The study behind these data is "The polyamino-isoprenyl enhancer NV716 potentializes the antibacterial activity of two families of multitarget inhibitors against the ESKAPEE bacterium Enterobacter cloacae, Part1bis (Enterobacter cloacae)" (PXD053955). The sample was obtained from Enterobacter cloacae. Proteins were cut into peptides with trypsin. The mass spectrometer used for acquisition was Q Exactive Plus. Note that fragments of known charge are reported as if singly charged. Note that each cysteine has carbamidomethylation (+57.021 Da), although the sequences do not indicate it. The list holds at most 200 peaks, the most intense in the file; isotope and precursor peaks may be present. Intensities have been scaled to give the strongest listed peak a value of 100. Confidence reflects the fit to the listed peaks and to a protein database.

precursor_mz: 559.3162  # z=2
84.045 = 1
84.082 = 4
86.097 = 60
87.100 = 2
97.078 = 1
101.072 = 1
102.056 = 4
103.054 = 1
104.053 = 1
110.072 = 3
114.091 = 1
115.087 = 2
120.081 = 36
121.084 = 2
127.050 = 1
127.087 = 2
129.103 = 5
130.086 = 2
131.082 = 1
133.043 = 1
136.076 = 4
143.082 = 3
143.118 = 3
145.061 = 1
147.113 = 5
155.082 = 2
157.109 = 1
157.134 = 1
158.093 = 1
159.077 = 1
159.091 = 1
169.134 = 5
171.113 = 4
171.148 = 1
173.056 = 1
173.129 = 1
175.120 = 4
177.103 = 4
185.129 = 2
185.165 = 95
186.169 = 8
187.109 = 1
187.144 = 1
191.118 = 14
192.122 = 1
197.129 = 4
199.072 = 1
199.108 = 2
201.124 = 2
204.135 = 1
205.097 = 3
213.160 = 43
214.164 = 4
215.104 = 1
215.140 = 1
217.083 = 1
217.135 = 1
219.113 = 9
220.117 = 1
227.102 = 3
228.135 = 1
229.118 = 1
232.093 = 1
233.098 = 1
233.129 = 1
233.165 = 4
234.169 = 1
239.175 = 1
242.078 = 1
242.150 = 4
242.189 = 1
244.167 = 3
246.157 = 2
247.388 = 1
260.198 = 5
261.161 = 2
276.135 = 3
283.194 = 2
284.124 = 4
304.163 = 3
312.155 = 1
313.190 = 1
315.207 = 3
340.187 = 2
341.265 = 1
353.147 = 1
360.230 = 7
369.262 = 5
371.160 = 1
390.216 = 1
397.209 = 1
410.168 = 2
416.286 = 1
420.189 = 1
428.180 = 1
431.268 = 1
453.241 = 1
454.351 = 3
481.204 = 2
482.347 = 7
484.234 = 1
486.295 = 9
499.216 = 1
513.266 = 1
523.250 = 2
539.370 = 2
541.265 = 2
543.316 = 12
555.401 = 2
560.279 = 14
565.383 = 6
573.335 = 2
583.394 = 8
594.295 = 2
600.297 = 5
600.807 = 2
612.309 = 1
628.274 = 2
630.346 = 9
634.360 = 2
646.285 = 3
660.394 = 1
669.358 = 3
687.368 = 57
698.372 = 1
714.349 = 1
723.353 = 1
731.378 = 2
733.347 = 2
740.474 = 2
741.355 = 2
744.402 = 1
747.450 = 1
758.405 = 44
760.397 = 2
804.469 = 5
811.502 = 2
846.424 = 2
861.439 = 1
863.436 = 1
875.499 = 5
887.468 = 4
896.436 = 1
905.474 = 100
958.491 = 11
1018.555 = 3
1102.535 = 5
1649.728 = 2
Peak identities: 84.045 [immonium E-H2O] | 84.082 [immonium K-NH3] | 86.097 [immonium L/I] | 87.100 [immonium L/I isotope] | 102.056 [immonium E] | 120.081 [immonium F] | 121.084 [immonium F isotope] | 127.050 [int GS-H2O] | 127.087 [int GP-CO] | 129.103 [y1-H2O] | 130.086 [y1-NH3] | 145.061 [int GS] | 147.113 [y1] | 155.082 [int GP] | 185.165 [a2] | 186.169 [a2 isotope] | 191.118 [int FA-CO] | 192.122 [int FA-CO isotope] | 199.108 [int PE-CO] | 213.160 [b2] | 214.164 [b2 isotope] | 219.113 [int FA] | 220.117 [int FA isotope] | 227.102 [int PE] | 233.165 [int IF-CO] | 234.169 [int IF-CO isotope] | 242.189 [y2-H2O] | 260.198 [y2] | 261.161 [int IF] | 276.135 [int FAG] | 284.124 [int GPE] | 340.187 [int PEL] | 360.230 [b3] | 397.209 [int GPEL] | 431.268 [b4] | 453.241 [y9 2+] | 486.295 [y4] | 543.316 [y5] | 630.346 [y6] | 669.358 [y7-H2O] | 687.368 [y7] | 758.405 [y8] | 887.468 [y9-H2O] | 905.474 [y9] | 1018.555 [y10]
Suggested sequence: VIFAGSGPELK
Probability correct: 0.99
Other contenders: n/a
Formula: C52H84N12O15 | Theoretical neutral mass: 1116.6179 Da | From protein: Glycosyltransferase family 4 protein (HWQ14_12980, A0A7H8UF14) | Residues: 216-226 | Order not fixed by the main ion series: P8-E9